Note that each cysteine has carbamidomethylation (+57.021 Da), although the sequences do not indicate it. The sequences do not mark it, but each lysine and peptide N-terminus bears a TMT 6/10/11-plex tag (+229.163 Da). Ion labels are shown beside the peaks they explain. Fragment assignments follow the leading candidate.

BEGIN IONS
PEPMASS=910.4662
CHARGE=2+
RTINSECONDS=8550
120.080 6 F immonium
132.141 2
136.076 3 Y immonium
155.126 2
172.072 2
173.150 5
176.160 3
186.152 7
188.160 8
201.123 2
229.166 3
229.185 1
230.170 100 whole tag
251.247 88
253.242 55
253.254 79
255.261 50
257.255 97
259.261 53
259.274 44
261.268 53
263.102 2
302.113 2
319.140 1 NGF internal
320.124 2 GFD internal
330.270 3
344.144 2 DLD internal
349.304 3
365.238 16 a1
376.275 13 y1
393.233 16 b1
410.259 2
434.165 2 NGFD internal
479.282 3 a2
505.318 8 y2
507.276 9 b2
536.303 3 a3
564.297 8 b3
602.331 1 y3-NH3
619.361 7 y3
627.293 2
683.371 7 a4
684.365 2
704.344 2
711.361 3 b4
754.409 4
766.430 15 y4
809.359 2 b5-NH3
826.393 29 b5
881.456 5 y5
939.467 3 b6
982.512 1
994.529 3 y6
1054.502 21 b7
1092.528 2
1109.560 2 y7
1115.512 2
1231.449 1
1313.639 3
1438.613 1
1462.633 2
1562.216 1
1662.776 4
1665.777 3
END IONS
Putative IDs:
  YNGFDLDFNEK [confident]
Modifications: only the fixed ones | Formula: C78[13C]8H124N16[15N]2O25 | Intensity explained: 33% | From protein: Hemicentin (MGAL_10B047027, A0A8B6FU41) | Location: 2569-2579 | Order not fixed by the main ion series: none

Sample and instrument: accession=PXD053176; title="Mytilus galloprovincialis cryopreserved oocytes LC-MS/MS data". Organism of origin: Mytilus galloprovincialis. Sample details: material: oocytes; multiplexed conditions: seawater control, DMSO 1.5 M, ethylene glycol 1.5 M, each cryoprotectant with flash freezing or monitored slow freezing; fraction: 3. Cleaved with trypsin. MS instrument: LTQ Orbitrap Elite.